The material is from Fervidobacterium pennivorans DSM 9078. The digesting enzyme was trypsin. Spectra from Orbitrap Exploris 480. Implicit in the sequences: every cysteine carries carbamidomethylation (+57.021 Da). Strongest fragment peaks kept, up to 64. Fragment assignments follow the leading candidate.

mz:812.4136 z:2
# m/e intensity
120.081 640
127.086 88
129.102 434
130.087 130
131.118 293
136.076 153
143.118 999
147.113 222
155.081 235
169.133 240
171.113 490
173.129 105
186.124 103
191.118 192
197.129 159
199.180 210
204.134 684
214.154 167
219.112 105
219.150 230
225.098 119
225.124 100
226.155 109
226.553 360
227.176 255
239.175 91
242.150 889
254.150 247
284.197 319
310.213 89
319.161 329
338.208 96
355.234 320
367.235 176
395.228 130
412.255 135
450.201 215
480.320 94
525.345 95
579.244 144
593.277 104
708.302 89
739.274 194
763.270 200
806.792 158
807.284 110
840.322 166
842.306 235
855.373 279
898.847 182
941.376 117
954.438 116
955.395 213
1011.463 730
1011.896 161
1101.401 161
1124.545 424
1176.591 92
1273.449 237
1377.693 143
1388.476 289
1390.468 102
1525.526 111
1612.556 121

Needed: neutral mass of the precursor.
1622.813 Da. Working: subtract the proton mass 1.00728 from the m/z, then multiply by 2.

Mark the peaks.
y1 +K (147.113) | y5 (593.277) | y6 +D (708.302) | y7 +F (855.373) | y8 +V (954.438) | y9 +G (1011.463) | y10 +L (1124.545) | y13 +GPV (1377.693) | y1-18 (129.102) | y1-17 (130.087) | a2 (219.150) | int(GPV) (254.150) | int(PVL) (310.213) | int(GPVL) (367.235) | immonium F (120.081)

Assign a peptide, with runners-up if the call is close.
VFGPVLGVFDTESEK - 99%

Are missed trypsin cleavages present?
The peptide contains none.

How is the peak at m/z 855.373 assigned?
Ion y7 is the peak at m/z 855.373: the last 7 residues (FDTESEK), charge 1+.

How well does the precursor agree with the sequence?
That is an error of -4.0 ppm, since the calculated m/z is 812.4169.

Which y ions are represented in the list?
y1, y5, y6, y7, y8, y9, y10 and y13.